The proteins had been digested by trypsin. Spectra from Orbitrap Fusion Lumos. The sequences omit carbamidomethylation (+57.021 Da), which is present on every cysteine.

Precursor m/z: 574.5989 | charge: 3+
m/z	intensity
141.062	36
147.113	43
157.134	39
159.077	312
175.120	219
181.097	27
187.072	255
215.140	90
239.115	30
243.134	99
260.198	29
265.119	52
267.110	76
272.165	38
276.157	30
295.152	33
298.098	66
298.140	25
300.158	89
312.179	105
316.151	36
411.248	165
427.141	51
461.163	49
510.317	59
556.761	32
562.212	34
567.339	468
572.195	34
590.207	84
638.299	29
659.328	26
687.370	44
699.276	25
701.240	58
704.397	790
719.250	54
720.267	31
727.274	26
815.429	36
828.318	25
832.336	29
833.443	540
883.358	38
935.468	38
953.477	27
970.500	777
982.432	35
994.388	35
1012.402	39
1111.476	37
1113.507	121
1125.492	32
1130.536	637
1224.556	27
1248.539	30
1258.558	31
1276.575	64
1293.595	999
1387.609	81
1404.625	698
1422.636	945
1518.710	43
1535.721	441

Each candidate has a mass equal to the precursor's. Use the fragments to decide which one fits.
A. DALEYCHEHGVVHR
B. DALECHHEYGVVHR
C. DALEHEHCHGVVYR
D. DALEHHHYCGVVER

A fits best. Matched b and y ion counts: 14 for A, 10 for B, 6 for C and 6 for D.

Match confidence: 99%
Matched peaks: 159.077 -> a2+ | 175.120 -> y1+ | 187.072 -> b2+ | 215.140 -> LE-CO internal | 239.115 -> HE-CO internal | 243.134 -> LE internal | 267.110 -> HE internal | 272.165 -> a3+ | 295.152 -> y2-NH3+ | 298.098 -> CH internal | 300.158 -> b3+ | 312.179 -> y2+ | 411.248 -> y3+ | 427.141 -> CHE internal | 461.163 -> YCH internal | 510.317 -> y4+ | 556.761 -> y9-H2O++ | 567.339 -> y5+ | 590.207 -> EYCH internal | 638.299 -> y10-H2O++ | 687.370 -> y6-NH3+ | 704.397 -> y6+ | 815.429 -> y7-H2O+ | 833.443 -> y7+ | 953.477 -> y8-NH3+ | 970.500 -> y8+ | 1113.507 -> y9-NH3+ | 1130.536 -> y9+ | 1276.575 -> y10-NH3+ | 1293.595 -> y10+ | 1404.625 -> y11-H2O+ | 1422.636 -> y11+ | 1535.721 -> y12+